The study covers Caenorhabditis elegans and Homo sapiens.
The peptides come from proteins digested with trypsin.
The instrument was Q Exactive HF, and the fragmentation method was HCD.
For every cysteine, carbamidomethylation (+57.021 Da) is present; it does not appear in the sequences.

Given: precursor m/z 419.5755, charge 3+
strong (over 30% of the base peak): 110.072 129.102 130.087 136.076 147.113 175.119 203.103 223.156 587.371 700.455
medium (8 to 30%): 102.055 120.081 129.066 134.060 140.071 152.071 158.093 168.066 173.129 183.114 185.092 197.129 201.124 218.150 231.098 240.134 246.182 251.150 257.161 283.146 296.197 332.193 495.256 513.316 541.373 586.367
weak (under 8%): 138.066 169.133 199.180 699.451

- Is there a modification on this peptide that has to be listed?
  No.

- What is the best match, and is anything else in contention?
  TEEVEKPVVVK
How sure: confident

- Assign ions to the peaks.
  {"102.055": "imm E", "129.102": "y(1)-H2O", "130.087": "y(1)-NH3", "147.113": "y(1)", "173.129": "y(3)^2", "203.103": "a(2)", "231.098": "b(2)", "246.182": "y(2)", "296.197": "internal-PVV", "541.373": "y(5)"}